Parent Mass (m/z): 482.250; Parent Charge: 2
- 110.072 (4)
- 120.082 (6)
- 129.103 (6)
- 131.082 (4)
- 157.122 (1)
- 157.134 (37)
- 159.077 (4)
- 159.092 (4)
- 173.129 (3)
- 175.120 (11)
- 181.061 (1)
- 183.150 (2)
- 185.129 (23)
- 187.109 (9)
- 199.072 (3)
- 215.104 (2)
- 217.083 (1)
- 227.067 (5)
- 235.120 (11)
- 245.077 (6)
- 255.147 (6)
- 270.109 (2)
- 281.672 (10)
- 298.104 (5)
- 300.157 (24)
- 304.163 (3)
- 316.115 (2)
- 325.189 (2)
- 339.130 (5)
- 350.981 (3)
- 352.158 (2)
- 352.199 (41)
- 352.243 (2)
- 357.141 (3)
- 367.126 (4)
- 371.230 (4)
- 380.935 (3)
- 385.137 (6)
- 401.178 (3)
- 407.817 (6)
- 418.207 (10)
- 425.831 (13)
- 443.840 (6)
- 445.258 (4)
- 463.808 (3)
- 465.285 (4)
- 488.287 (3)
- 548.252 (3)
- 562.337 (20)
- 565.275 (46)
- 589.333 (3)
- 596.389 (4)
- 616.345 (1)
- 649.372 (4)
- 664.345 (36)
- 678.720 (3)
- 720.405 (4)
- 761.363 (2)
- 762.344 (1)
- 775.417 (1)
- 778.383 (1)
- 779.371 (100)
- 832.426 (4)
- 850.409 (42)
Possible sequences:
1. LADVFNQ(deam)R	0.98
Elemental formula: C42H66N12O14 | Theoretical neutral mass: 962.4821 Da | Matched intensity: 60% | Cleavages seen: 7 of 7 | Species: Homo sapiens | Precursor neutral mass: 962.485 Da | Stretches of unproven order: none
Labelled peaks: 175.120 [y1], 304.163 [y2], 418.207 [y3], 565.275 [y4], 664.345 [y5], 779.371 [y6], 850.409 [y7], 185.129 [b2], 300.157 [b3], 401.178 [y3-NH3], 548.252 [y4-NH3], 761.363 [y6-H2O], 762.344 [y6-NH3], 157.134 [a2], 187.109 [int(DV-CO)], 215.104 [int(DV)], 120.082 [F immonium]

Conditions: Sample source (organism): Homo sapiens. The digest was prepared with trypsin. MS2 fragmentation method: HCD.